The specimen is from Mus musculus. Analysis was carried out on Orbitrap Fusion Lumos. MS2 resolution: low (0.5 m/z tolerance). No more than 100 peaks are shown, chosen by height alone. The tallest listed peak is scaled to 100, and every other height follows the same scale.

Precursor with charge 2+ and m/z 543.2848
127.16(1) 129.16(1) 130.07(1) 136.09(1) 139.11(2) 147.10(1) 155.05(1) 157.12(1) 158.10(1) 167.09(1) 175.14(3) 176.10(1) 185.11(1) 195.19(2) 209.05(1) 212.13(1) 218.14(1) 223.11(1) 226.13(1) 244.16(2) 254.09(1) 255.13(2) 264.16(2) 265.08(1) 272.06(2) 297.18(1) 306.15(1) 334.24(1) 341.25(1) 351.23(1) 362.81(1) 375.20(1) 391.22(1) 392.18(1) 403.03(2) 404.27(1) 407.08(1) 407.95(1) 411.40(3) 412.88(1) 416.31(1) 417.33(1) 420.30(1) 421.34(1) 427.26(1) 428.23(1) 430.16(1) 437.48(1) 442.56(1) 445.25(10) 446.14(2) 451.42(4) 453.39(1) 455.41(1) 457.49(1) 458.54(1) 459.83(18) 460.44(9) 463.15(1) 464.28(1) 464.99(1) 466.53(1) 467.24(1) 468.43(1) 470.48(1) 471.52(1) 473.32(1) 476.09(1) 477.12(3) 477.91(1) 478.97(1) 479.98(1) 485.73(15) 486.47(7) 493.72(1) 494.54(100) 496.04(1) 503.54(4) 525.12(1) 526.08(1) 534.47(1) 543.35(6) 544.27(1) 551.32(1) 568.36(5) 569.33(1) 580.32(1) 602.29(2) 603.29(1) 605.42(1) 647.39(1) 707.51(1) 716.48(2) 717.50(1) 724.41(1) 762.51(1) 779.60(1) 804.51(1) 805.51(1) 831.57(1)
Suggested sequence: S(ph)PPRPAKPR (firm)
Calculated mass: 1084.5543 Da
Mass error: +0.7 ppm
Species: Mus musculus
Neutral mass: 1084.555 Da
Order taken from the database: P3-R4, P5-P8
Peak identities: [(175.14, "y1+"), (411.40, "y7++"), (459.83, "y8++"), (494.54, "p-H3PO4++"), (568.36, "y5+"), (569.33, "y5+ isotope")]